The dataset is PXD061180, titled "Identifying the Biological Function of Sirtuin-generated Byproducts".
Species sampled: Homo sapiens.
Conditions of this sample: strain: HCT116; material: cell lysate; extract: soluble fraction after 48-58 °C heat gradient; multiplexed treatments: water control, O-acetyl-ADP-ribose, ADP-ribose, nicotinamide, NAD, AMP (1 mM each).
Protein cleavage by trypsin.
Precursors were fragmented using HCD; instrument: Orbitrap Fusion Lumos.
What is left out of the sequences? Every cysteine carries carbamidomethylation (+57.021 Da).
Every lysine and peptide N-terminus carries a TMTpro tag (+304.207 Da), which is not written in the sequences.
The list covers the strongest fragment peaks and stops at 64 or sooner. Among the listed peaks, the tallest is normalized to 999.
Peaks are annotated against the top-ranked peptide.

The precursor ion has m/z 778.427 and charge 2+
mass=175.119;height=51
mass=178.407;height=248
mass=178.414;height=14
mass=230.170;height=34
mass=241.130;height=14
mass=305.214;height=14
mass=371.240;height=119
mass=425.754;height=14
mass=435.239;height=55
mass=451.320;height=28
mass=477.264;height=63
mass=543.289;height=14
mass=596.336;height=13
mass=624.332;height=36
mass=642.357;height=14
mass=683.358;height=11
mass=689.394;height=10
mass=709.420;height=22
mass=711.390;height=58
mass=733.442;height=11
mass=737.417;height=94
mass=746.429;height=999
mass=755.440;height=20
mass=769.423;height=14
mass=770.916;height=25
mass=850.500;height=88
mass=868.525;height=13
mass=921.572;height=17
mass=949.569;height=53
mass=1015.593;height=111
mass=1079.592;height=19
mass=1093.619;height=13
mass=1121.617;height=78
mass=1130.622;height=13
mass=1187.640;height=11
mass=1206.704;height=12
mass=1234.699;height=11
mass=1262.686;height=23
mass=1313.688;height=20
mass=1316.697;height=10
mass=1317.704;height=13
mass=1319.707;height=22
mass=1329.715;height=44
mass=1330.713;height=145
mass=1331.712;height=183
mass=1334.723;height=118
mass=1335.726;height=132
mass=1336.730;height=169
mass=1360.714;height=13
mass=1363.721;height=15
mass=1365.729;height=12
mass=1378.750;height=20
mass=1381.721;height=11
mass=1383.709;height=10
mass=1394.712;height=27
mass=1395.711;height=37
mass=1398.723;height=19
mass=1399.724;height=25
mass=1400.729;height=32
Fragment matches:
- y(1) +R, 175.119
- y(3) +LM(ox), 435.239
- y(9), 1079.592
- b(2) +GD, 477.264
- b(3) +F, 624.332
- b(4) +I, 737.417
- b(5) +L, 850.500
- b(6) +V, 949.569
- b(8) +GD, 1121.617
- b(9) +L, 1234.699
- y(3)-CH4SO, 371.240
- y(5)-CH4SO, 543.289
- y(6)-CH4SO, 642.357
- y(7)-CH4SO, 755.440
- y(8)-CH4SO, 868.525
- y(9)-CH4SO, 1015.593
- y(10)-CH4SO, 1130.622
- b(10)-H2O, 1363.721
- a(3), 596.336
- a(4), 709.420
- a(6), 921.572
- a(8), 1093.619
- a(9), 1206.704
- precursor-CH4SO++, 746.429
- precursor-H2O++, 769.423
- cleaved tag, 305.214
Possible sequences:
* GDFILVGDLM(ox)R, firm
Elemental formula: C63[13C]7H115N15[15N]2O20S; Intensity explained: 56%; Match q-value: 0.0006